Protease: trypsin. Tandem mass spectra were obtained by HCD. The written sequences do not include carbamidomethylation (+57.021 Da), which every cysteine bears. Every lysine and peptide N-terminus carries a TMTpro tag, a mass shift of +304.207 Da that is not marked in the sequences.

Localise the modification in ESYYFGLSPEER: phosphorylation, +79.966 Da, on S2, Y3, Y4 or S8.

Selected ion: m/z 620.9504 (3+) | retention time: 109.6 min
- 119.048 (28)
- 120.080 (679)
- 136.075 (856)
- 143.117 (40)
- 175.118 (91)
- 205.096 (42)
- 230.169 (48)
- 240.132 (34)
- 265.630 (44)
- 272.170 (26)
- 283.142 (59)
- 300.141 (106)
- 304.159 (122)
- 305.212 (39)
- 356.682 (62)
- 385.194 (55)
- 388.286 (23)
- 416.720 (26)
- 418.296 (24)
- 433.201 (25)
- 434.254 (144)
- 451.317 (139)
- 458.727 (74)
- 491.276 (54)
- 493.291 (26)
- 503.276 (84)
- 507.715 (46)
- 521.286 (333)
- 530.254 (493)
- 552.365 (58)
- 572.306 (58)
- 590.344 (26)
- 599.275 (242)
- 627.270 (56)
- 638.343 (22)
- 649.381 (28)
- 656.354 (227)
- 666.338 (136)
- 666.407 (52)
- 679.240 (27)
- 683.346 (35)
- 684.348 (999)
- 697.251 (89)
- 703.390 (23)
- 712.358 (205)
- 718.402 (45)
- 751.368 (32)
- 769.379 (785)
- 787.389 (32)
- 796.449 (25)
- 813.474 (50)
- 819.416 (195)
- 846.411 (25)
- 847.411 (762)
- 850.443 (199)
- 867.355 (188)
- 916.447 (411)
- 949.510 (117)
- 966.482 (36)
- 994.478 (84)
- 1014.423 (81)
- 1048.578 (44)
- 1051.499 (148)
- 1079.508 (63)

The site that agrees with b4 at 847.411, y7 at 867.355 and b6 at 1051.499 is S8 and not Y4. b3 at 684.348, b4 at 847.411 and y7 at 867.355: consistent with S8, not with Y3. The evidence from b2 at 521.286, b3 at 684.348 and b4 at 847.411 fits S8 and not S2. Site: S8. Peptide: ESYYFGLS(+79.97)PEER.

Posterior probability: 99%
Labelled peaks:
  175.118 y1 +R
  304.159 y2 +E
  433.201 y3 +E
  530.254 y4 +P
  265.630 y4++
  697.251 y5 +S(+79.97)
  867.355 y7 +GL
  1014.423 y8 +F
  507.715 y8++
  434.254 b1 +E
  521.286 b2 +S
  684.348 b3 +Y
  847.411 b4 +Y
  994.478 b5 +F
  1051.499 b6 +G
  599.275 y5-H3PO4
  679.240 y5-H2O
  300.141 y5-H3PO4++
  712.358 y6-H3PO4
  356.682 y6-H3PO4++
  769.379 y7-H3PO4
  385.194 y7-H3PO4++
  916.447 y8-H3PO4
  458.727 y8-H3PO4++
  1079.508 y9-H3PO4
  503.276 b2-H2O
  666.338 b3-H2O
  493.291 a2
  656.354 a3
  819.416 a4
  966.482 a5
  205.096 FG internal
  120.080 immonium F
  136.075 immonium Y
  305.212 whole tag